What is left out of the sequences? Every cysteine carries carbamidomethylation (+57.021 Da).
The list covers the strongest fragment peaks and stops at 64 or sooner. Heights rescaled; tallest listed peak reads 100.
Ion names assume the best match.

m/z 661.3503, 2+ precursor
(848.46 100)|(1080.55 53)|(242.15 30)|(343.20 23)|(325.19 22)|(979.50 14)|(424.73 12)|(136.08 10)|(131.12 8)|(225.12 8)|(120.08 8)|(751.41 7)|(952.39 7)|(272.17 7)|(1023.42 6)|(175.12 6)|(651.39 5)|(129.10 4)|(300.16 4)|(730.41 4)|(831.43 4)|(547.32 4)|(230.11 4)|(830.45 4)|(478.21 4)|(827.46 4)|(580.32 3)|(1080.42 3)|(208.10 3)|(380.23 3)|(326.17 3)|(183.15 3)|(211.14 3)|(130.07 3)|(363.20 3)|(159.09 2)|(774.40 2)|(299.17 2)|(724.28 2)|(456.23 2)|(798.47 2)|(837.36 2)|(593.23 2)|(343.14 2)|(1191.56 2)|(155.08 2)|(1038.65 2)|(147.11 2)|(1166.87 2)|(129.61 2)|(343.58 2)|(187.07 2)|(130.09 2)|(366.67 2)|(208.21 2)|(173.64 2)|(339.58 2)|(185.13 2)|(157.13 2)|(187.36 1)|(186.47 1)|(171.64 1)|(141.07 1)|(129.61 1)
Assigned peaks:
120.08 → imm(F)
155.08 → internal-PG
175.12 → y1
225.12 → b2-NH3
230.11 → internal-QT
242.15 → b2
325.19 → b3-H2O
326.17 → b3-NH3
343.20 → b3
424.73 → y8²⁺
456.23 → b4-H2O
547.32 → y5
751.41 → y7
830.45 → y8-H2O
831.43 → y8-NH3
848.46 → y8
979.50 → y9
1080.55 → y10
Proposed sequence: IQTMPGFASTLR (prob. 0.99)
Mods: none | Elemental formula: C58H96N16O17S | Error: +0.0 ppm | Share of listed intensity explained: 69% | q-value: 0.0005 | Precursor neutral mass: 1320.686 Da | Order not fixed by the main ion series: I1-Q2, G6-F7, A8-L11

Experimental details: Protease: trypsin. The measurements were made on Orbitrap Fusion.